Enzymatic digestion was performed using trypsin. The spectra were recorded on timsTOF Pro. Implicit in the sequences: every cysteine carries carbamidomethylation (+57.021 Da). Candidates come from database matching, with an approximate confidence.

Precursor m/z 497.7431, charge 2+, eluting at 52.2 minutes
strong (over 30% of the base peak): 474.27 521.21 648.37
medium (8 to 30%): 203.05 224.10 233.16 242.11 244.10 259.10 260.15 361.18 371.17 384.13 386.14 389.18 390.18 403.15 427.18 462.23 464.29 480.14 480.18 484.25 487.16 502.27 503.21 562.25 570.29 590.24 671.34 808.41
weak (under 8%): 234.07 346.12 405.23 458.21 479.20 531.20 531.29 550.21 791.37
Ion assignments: int PSGF 389.18, y4 464.29, int PSGFL 502.27, a4 503.21, b4 531.20, y6 648.37, y7-NH3 791.37, y7 808.41
Putative IDs: {"WCPSGFLK": 0.90}
Mods: only the fixed ones
Calculated mass: 993.4742 Da
Precursor mass error: -2.6 ppm
Intensity explained: 34%
Cleavages seen: 3 of 7
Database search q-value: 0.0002
Precursor neutral mass: 993.472 Da